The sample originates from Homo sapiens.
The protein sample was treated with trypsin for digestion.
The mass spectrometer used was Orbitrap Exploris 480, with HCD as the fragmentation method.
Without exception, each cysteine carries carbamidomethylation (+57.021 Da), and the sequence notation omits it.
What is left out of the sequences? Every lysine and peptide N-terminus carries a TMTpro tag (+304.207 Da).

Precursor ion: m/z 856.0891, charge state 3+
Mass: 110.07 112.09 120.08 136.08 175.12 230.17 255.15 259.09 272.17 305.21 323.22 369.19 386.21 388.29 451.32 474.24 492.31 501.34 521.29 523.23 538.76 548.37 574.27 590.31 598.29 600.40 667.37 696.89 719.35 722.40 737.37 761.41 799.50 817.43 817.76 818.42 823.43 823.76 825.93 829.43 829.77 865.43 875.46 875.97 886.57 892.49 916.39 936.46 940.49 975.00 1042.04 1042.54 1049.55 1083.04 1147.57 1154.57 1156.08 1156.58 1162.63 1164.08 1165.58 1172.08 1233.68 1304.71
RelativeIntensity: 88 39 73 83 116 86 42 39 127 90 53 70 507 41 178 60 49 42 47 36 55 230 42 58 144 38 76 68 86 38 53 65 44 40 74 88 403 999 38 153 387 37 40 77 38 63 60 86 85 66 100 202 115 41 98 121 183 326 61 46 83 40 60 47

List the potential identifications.
1. SES(+79.97)EVEEAAAIIAQRPDNPR [strong, 90%]
2. S(+79.97)ESEVEEAAAIIAQRPDNPR [very weak, 10%]
Localization is not certain.

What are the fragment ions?
823.76 is precursor-H3PO4 3+ iso1 | 386.21 is y3 | 823.43 is precursor-H3PO4 3+ | 1042.54 is b17-H3PO4 2+ iso1 | 598.29 is y5 | 272.17 is y2 | 175.12 is y1 | 1049.55 is y9-NH3 | 1042.04 is b17-H3PO4 2+ | 305.21 is tag ion | 818.42 is b5-H3PO4 | 719.35 is b4-H3PO4 | 936.46 is y8-NH3 | 875.97 is y16 2+ iso1 | 369.19 is y3-NH3 | 696.89 is y13 2+ | 761.41 is y14 2+ | 1162.63 is y10-NH3 | 916.39 is b5 | 1233.68 is y11-NH3 | 590.31 is b3-H3PO4 | 737.37 is y6-NH3 | 521.29 is b2 | 1304.71 is y12-NH3 | 255.15 is y2-NH3 | 875.46 is y16 2+ | 112.09 is imm. R-NH3 | 825.93 is y15 2+ | 865.43 is y7-NH3